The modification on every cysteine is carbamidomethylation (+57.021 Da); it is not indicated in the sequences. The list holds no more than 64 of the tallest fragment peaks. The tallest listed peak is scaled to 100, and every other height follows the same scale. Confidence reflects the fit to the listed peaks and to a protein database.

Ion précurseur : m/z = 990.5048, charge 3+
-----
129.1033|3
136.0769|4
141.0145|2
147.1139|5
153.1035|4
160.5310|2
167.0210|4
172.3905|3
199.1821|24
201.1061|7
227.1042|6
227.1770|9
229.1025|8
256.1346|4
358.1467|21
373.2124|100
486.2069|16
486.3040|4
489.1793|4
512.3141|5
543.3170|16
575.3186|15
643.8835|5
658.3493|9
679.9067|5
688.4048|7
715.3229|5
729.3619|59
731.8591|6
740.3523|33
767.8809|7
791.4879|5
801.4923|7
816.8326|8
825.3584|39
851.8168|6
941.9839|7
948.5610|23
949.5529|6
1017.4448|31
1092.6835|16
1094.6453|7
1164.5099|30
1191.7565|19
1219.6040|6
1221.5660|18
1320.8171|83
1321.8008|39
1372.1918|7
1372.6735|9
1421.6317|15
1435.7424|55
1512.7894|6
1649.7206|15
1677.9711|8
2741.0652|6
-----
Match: LLTTTPRPVIVEPMEQFDDEDGLPEK
Conf.: 90%
Modified residues: none; Calculated monoisotopic mass: 2968.4740 Da; Precursor error: +6.3 ppm; Intensity explained: 43%; Bonds covered: 11 of 25; Source protein: Paraspeckle component 1 (PSPC1, Q8WXF1); Location: 222-247; Neutral mass: 2968.493 Da; Stretches of unproven order: T3-I10, P13-M14, E15-Q16, D18-E20, G22-L23, P24-E25
Explained peaks: {"129.1033": "y1-18", "147.1139": "y1", "199.1821": "a2", "227.1770": "b2", "358.1467": "EPM internal", "373.2124": "y3", "486.2069": "PMEQ internal", "512.3141": "b5-18", "543.3170": "y5", "658.3493": "y6", "825.3584": "y14(2+)", "1017.4448": "y9", "1092.6835": "b10", "1164.5099": "y10", "1191.7565": "b11", "1421.6317": "y12", "1649.7206": "y14"}

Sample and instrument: Sample organism: Homo sapiens. Fragmentation technique: HCD.